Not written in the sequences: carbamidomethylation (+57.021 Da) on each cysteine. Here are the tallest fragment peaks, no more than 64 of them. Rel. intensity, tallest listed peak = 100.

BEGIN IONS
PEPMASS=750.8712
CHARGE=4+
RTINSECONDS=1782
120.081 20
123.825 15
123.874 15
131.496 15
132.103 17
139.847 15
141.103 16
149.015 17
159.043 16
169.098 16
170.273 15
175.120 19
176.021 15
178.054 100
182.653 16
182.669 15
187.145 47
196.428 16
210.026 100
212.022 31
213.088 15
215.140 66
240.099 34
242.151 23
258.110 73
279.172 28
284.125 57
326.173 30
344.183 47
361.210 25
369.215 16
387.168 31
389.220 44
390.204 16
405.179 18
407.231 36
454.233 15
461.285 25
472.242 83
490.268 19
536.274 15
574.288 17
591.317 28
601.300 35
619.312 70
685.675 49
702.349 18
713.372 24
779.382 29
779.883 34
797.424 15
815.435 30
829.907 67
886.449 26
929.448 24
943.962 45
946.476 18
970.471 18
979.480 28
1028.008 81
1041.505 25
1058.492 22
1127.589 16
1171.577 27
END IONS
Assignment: IQFTPDLMPADITGTDILETDHDTGKR
P(correct): 99%
Formula: C129H206N34O46S; Matched intensity: 42%; Cleavages seen: 17 of 26; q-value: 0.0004; Precursor neutral mass: 2999.456 Da; Order not fixed by the main ion series: I1-Q2, P5-D6, G14-I17, T20-D21, H22-D23, T24-K26
Identified fragments: {"y1": 175.120, "y4": 461.285, "y6": 713.372, "y8": 929.448, "y9": 1058.492, "y10": 1171.577, "y14^2+": 779.382, "y15^2+": 829.907, "y16^2+": 886.449, "y17^2+": 943.962, "y18^2+": 979.480, "y19^2+": 1028.008, "y19^3+": 685.675, "b2": 242.151, "b3": 389.220, "b4": 490.268, "b6": 702.349, "b7": 815.435, "b8": 946.476, "y18-H2O^2+": 970.471, "b7-H2O": 797.424, "internal PAD": 284.125, "internal PDL": 326.173, "internal LET": 344.183, "imm(F)": 120.081, "y14^2+ M+1": 779.883}

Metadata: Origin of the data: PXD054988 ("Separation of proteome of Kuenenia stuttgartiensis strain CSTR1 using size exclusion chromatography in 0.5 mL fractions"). Source organism: Candidatus Kuenenia stuttgartensis. Sample conditions: run type: fraction series; strain: CSTR1; material: cell extract; extract: size exclusion fraction F18 (0.5 mL); fraction: F18. Enzyme: trypsin. Spectra from Orbitrap Fusion, fragmentation method HCD.